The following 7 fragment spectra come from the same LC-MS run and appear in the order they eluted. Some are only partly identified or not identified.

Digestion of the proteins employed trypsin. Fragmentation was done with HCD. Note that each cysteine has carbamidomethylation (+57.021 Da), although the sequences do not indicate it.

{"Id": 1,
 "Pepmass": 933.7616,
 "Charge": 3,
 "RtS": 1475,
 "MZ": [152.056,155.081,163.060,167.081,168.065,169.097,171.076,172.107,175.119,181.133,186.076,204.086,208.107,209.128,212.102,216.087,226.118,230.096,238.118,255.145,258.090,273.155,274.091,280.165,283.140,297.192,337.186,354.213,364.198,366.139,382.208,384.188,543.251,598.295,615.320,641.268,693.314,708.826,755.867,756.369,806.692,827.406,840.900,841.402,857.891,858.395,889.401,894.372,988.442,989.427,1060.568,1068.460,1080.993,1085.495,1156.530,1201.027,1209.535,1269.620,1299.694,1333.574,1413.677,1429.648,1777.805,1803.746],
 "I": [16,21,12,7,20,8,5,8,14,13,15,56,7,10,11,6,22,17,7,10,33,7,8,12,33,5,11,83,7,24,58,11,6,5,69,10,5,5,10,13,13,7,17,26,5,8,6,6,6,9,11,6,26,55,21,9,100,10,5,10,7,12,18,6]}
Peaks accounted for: {"175.119": "y1 +R", "615.320": "y6", "988.442": "y10", "1085.495": "y11 +P", "543.251": "y11++", "1156.530": "y12 +A", "1269.620": "y13 +L", "1429.648": "y14 +C", "1777.805": "y17 +PNH", "889.401": "y17++", "1080.993": "y21++", "1209.535": "y23++ +PC", "155.081": "b2 +GP", "226.118": "b3 +A", "283.140": "b4 +G", "382.208": "b5 +V", "857.891": "b17++", "598.295": "y6-NH3", "1068.460": "y11-NH3", "1201.027": "y23-NH3++", "208.107": "b3-H2O", "364.198": "b5-H2O", "255.145": "a4", "354.213": "a5", "169.097": "internal PA", "212.102": "internal PN", "230.096": "internal PC-CO", "258.090": "internal PC", "384.188": "internal PSAQ", "641.268": "internal PCPSAQ", "693.314": "internal PNHCLA", "858.395": "b17++ isotope"}
Match: GPAGVPCPSAQPNHCLAPGNSDGPNTAR, 90%
Formula: C114H179N39O40S2

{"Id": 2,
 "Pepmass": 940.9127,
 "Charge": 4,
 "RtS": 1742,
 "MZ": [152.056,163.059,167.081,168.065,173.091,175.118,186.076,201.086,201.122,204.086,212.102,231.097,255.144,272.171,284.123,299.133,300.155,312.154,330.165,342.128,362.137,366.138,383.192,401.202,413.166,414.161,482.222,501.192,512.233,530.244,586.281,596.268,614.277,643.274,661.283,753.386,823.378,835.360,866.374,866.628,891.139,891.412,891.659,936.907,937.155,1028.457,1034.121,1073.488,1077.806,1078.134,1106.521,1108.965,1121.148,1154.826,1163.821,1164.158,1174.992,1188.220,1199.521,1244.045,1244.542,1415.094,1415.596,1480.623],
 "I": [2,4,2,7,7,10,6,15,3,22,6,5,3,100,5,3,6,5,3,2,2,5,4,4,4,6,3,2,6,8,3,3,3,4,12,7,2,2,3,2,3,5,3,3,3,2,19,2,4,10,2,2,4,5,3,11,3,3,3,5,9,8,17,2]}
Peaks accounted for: {"175.118": "y1 +R", "272.171": "y2 +P", "753.386": "y7", "1106.521": "y10 +SHE", "1073.488": "y20++", "1244.045": "y23++ +PED", "1034.121": "y29+++", "1077.806": "y30+++ +M", "201.086": "b2 +AE", "300.155": "b3 +V", "401.202": "b4 +T", "530.244": "b5 +E", "661.283": "b6 +M", "1163.821": "b33+++", "255.144": "y2-NH3", "383.192": "b4-H2O", "512.233": "b5-H2O", "643.274": "b6-H2O", "173.091": "a2", "201.122": "internal VT", "212.102": "internal PN", "231.097": "internal TE", "284.123": "internal PAD", "299.133": "internal PNS", "312.154": "internal EVT-H2O", "330.165": "internal EVT", "342.128": "internal PED", "362.137": "internal TEM", "413.166": "internal PEDA", "414.161": "internal PNSD", "482.222": "internal PTPAD", "501.192": "internal PNSDS", "614.277": "internal PNSDSL", "1078.134": "y30+++ isotope", "1164.158": "b33+++ isotope", "1244.542": "y23++ isotope"}
Match: AEVTEMPNSDSLPEDAEVHCDSAAVSHEPTPADPR, 90%
Formula: C154H238N44O62S2

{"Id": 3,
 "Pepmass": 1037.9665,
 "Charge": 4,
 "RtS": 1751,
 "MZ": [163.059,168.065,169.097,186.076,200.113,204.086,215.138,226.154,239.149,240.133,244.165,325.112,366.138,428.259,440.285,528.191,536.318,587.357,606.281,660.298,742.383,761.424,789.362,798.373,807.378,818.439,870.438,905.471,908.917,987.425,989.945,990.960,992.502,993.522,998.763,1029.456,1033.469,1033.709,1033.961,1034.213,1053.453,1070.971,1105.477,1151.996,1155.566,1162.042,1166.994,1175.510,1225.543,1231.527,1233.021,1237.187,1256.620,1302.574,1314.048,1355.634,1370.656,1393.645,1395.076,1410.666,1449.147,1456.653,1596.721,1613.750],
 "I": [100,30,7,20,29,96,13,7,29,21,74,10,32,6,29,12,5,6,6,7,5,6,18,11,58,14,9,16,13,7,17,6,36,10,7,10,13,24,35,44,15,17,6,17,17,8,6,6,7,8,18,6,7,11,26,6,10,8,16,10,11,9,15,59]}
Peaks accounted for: {"244.165": "y2 +PK", "440.285": "y4 +PV", "587.357": "y5 +F", "761.424": "y7 +SS", "818.439": "y8 +G", "905.471": "y9 +S", "992.502": "y10 +S", "1155.566": "y11 +Y", "1256.620": "y12 +T", "1370.656": "y13 +N", "1233.021": "y22++", "987.425": "b18++", "1175.510": "b21++ +QTM[+15.9949]", "998.763": "b27+++", "1237.187": "b34+++", "1302.574": "b36+++ +PV", "226.154": "y2-H2O", "239.149": "b2-H2O", "240.133": "b2-NH3", "169.097": "b3-NH3++", "1166.994": "b21-NH3++", "1033.469": "prec-H2O++++", "1033.709": "prec-NH3++++", "1033.961": "prec-NH3++++ isotope", "1034.213": "prec-NH3++++ 2nd isotope"}
Match: QKPATETSMNTASHSLCEQTM[+15.9949]VNSENTYSSGSSFPVPK, 60% or QKPATETSM[+15.9949]NTASHSLCEQTMVNSENTYSSGSSFPVPK, 25%

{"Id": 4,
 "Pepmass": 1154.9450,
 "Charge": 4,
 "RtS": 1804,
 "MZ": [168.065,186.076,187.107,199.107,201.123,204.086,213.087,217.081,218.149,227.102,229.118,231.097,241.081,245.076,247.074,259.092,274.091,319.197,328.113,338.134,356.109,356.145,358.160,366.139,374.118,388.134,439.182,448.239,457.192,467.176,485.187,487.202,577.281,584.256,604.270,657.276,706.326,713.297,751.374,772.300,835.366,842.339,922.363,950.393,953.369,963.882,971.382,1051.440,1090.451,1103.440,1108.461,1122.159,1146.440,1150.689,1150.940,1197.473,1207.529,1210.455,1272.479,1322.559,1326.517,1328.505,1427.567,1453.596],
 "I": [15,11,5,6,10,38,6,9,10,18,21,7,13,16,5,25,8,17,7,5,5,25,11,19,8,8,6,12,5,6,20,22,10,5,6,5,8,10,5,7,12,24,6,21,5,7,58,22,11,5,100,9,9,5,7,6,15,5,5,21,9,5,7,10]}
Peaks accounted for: {"218.149": "y2 +AK", "319.197": "y3 +T", "448.239": "y4 +E", "577.281": "y5 +E", "706.326": "y6 +E", "835.366": "y7 +E", "950.393": "y8 +D", "1051.440": "y9 +T", "1108.461": "y10 +G", "1207.529": "y11 +V", "604.270": "y11++", "1322.559": "y12 +D", "1453.596": "y13 +M", "1272.479": "y22++", "229.118": "b2 +VE", "358.160": "b3 +E", "487.202": "b4 +E", "584.256": "b5 +P", "713.297": "b6 +E", "842.339": "b7 +E", "971.382": "b8 +E", "1197.473": "b10 +PE", "1326.517": "b11 +E", "1427.567": "b12 +T", "1090.451": "y10-H2O", "953.369": "b8-H2O", "201.123": "a2", "1150.689": "prec-NH3++++", "199.107": "internal EP-CO", "213.087": "internal ET-H2O", "217.081": "internal DT", "227.102": "internal EP", "231.097": "internal ET", "241.081": "internal EE-H2O", "245.076": "internal ED", "247.074": "internal MD", "259.092": "internal EE", "338.134": "internal EEP-H2O", "356.109": "internal EDE-H2O", "356.145": "internal EEP", "374.118": "internal EDE", "388.134": "internal EEE", "457.192": "internal PEET", "485.187": "internal EEEP", "1150.940": "prec-NH3++++ isotope"}
Match: VEEEPEEEPEETAEDTTEDTEQDEDEEMDVGTDEEEETAK, 99%
Formula: C182H274N42O96S

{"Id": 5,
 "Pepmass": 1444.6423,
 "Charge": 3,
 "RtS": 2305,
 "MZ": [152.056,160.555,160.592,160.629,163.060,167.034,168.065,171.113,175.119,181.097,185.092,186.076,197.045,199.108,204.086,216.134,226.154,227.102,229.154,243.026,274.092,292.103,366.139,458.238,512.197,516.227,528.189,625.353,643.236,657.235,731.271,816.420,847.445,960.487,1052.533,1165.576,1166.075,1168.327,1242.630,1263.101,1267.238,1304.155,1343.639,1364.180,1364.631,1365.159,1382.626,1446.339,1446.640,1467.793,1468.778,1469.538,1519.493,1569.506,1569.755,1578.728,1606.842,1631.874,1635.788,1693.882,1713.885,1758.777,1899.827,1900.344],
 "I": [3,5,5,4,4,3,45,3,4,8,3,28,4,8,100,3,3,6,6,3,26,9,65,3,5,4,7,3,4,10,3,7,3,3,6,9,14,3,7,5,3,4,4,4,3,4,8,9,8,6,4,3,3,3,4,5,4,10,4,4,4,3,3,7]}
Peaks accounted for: {"175.119": "y1 +R", "816.420": "y7", "1242.630": "y11", "1467.793": "y13 +PK", "1693.882": "y15 +PE", "847.445": "y15++", "960.487": "y17++ +PE", "1052.533": "y19++ +PS", "1165.576": "y21++ +PE", "1343.639": "y25++", "1578.728": "y29++", "1899.827": "y34++", "1758.777": "b32++", "1263.101": "y23-NH3++", "516.227": "b5-H2O", "1166.075": "y21++ isotope", "1900.344": "y34++ isotope"}
Match: GMPTFPWDEDPEEDGSPDPEPSPEPEPKPSLEPNTSLER, 90%
Formula: C188H275N45O71S

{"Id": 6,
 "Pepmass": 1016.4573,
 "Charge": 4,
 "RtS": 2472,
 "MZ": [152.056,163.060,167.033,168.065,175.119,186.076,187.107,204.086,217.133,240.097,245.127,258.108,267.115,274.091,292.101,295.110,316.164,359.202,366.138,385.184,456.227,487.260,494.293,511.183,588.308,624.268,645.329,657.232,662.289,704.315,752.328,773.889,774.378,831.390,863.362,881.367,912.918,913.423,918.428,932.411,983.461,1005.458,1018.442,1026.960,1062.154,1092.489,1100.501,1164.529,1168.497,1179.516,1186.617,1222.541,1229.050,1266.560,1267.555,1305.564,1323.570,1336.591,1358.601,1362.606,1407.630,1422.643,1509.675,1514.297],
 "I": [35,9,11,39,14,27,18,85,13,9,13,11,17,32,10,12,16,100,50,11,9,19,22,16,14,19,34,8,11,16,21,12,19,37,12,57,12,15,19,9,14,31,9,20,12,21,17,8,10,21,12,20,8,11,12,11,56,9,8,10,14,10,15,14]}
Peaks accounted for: {"175.119": "y1 +R", "359.202": "y3 +PS", "487.260": "y4 +Q", "588.308": "y5 +T", "645.329": "y6 +G", "774.378": "y7 +E", "831.390": "y8 +G", "918.428": "y9 +S", "1005.458": "y10 +S", "1092.489": "y11 +S", "1179.516": "y12 +S", "1266.560": "y13 +S", "1323.570": "y14 +G", "662.289": "y14++", "1422.643": "y15 +V", "1509.675": "y16 +S", "912.918": "y19++ +PFA", "1026.960": "y22++ +GGN", "1100.501": "y23++ +F", "1164.529": "y24++ +Q", "1229.050": "y25++ +E", "295.110": "b2 +MY", "511.183": "b4 +TD", "624.268": "b5 +I", "752.328": "b6 +Q", "881.367": "b7 +E", "1222.541": "b10 +PML", "1336.591": "b11 +N", "1407.630": "b12 +A", "245.127": "y2-NH3", "1305.564": "y14-H2O", "1018.442": "y22-NH3++", "863.362": "b7-H2O", "267.115": "a2", "187.107": "internal SV", "240.097": "internal QE-H2O", "258.108": "internal QE", "316.164": "internal PFA", "385.184": "internal NAAQ", "456.227": "internal PMLN", "913.423": "y19++ isotope", "1267.555": "y13 isotope"}
Match: MYTDIQEPMLNAAQEQFGGNPFASVGSSSSSGEGTQPSR, 99%
Formula: C170H260N48O64S2

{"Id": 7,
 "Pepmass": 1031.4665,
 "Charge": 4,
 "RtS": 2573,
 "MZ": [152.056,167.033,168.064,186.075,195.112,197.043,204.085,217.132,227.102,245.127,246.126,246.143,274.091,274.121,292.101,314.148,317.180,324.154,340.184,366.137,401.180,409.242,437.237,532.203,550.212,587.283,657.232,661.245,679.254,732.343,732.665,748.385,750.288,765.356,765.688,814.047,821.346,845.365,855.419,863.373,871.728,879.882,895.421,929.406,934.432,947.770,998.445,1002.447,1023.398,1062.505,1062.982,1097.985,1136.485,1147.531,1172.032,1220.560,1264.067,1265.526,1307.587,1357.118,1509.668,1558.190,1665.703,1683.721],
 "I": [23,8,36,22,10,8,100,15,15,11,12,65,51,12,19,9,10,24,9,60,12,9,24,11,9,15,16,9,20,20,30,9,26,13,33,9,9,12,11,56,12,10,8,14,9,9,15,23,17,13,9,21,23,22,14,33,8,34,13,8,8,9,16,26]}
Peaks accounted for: {"246.143": "y2 +VQ", "317.180": "y3 +A", "1002.447": "y19++", "1172.032": "y22++ +PEL", "1220.560": "y23++ +P", "1264.067": "y24++ +S", "1307.587": "y25++ +S", "550.212": "b5", "679.254": "b6 +E", "750.288": "b7 +A", "863.373": "b8 +L", "1023.398": "b9 +C", "1136.485": "b10 +I", "1265.526": "b11 +E", "1683.721": "b15", "532.203": "b5-H2O", "661.245": "b6-H2O", "845.365": "b8-H2O", "1665.703": "b15-H2O", "1558.190": "b28-H2O++", "324.154": "internal PPE", "340.184": "internal IEP", "437.237": "internal PPEL", "587.283": "internal PDVM[+15.9949]K"}
Match: ADDTFEALCIEPFSSPPELPDVM[+15.9949]KPQDSGSSANEQAVQ, 90%
Formula: C175H268N44O67S2